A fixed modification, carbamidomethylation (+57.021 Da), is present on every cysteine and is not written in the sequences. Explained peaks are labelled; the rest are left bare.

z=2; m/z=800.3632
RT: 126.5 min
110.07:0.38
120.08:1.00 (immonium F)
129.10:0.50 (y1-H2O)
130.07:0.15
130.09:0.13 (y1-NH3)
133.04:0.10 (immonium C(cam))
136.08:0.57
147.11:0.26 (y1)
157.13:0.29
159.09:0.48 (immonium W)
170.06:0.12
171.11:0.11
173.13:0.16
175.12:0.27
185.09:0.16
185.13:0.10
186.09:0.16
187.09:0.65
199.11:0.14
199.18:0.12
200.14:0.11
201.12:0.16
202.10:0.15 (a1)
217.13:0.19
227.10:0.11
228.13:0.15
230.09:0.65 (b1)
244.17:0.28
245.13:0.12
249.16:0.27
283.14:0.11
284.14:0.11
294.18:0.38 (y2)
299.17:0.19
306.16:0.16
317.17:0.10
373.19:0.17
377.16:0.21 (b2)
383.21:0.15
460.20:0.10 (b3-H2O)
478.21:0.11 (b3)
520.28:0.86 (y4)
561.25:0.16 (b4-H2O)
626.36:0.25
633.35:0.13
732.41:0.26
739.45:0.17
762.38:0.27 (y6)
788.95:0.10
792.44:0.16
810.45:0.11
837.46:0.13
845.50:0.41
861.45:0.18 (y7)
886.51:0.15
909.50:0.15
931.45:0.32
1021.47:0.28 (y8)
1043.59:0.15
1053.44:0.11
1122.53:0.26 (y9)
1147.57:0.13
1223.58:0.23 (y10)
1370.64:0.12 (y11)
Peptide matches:
#1 (+43.01)-WFTTCVNQPEFK (90%)
Mods: carbamylation on the N-terminus; Elemental formula: C73H102N18O21S; Calculated mass: 1598.7188 Da; Precursor mass error: -4.3 ppm; Share of listed intensity explained: 43%; Bond coverage: 9 of 11; Species: Nematostella vectensis; Observed mass: 1598.712 Da; Residues the ladder does not order: N7-Q8, P9-E10

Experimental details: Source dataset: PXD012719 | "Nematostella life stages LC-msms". In terms of species, the sample is from Nematostella vectensis. Enzymatic digestion was performed using trypsin. Instrument and fragmentation method: Q Exactive, HCD.